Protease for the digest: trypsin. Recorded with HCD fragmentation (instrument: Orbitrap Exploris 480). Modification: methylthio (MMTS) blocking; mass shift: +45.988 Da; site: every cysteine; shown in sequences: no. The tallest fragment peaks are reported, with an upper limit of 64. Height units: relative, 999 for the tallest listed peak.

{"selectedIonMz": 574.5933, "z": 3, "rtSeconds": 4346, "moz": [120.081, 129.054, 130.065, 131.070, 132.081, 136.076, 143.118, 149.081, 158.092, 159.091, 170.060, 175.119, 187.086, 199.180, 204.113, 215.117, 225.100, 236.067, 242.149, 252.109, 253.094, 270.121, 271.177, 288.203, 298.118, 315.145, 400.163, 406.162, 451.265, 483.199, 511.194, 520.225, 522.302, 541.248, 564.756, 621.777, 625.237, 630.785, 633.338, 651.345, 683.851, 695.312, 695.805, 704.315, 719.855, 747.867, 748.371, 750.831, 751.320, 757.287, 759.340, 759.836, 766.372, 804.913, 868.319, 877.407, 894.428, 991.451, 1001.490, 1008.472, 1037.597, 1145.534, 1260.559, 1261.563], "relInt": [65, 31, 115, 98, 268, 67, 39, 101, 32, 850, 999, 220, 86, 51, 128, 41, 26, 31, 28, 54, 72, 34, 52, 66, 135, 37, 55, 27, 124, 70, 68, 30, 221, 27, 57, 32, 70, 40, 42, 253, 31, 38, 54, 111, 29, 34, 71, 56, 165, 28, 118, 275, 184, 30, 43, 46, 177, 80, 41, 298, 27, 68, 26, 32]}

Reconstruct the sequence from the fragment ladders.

The precursor m/z of 574.5933 at charge 3+ translates to a neutral mass of 1720.758 Da.

y-ion ladder, read starting at the C-terminus, from H2O plus a proton (19.018):
y1 175.119: +156.101 = R
y2 288.203: +113.084 = L/I
y3 451.265: +163.062 = Y
y4 522.302: +71.037 = A
y5 651.345: +129.043 = E
y6 766.372: +115.027 = D
y7 894.428: +128.056 = Q
y8 1008.472: +114.044 = N
y9 1145.534: +137.062 = H
y10 1260.559: +115.025 = D
Gap from the last y ion to MH+: 461.21 = an unassigned stretch

Result: (461.21 Da)DHNQDEAYLR, incomplete where a mass is shown. Any L could be I.

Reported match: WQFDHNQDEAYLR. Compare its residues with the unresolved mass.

WQF weighs 461.206, for the gap of 461.21.
Calculated mass 1720.759 Da; observed 1720.758 Da.

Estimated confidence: confident
Peak annotations: {"immonium F": 120.08, "immonium Y": 136.08, "y1-NH3": 158.09, "immonium W": 159.09, "y1": 175.12, "internal-HN": 252.11, "internal-DH": 253.09, "y2-NH3": 271.18, "y2": 288.20, "b2-NH3": 298.12, "b2": 315.15, "internal-FDH": 400.16, "b6-NH3²⁺": 406.16, "y3": 451.27, "y4": 522.30, "y9-NH3²⁺": 564.76, "y10-H2O²⁺": 621.78, "y10²⁺": 630.79, "y5-H2O": 633.34, "y5": 651.35, "y11-H2O²⁺": 695.31, "y11-NH3²⁺": 695.81, "y11²⁺": 704.32, "y12-H2O²⁺": 759.34, "y12-NH3²⁺": 759.84, "y6": 766.37, "y7-NH3": 877.41, "y7": 894.43, "y8-NH3": 991.45, "y8": 1008.47, "y9": 1145.53, "y10": 1260.56, "y10 isotope": 1261.56}